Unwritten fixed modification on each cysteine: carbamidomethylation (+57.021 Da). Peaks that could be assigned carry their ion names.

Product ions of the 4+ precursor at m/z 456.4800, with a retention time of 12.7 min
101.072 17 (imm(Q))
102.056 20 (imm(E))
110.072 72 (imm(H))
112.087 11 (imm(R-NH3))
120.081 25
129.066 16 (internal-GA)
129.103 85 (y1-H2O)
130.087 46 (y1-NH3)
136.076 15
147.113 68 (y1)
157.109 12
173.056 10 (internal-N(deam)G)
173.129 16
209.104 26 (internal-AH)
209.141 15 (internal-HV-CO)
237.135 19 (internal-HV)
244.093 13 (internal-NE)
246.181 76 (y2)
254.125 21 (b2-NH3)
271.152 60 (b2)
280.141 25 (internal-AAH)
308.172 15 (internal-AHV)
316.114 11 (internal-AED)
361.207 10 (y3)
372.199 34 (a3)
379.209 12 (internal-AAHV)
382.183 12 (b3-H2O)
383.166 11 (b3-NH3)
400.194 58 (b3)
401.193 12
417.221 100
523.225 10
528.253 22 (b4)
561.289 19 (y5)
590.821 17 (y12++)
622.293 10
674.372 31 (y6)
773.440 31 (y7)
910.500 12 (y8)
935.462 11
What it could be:
#1 RNEQN(deam)GAAAHVIAEDVK: 0.98
Formula: C75H123N25O28; Theoretical neutral mass: 1821.8969 Da; Mass error: -3.3 ppm; Explained intensity: 81%; Cleavages seen: 11 of 16; Order taken from the database: R1-N2, G6-A9, A13-E14

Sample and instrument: The material is from Homo sapiens. Conditions of this sample: material: peripheral blood mononuclear cells; treatment: untreated control; extract: nuclear proteins; method: Q Exactive LC-MS/MS. Protein digestion was performed with trypsin. Ions fragmented via HCD.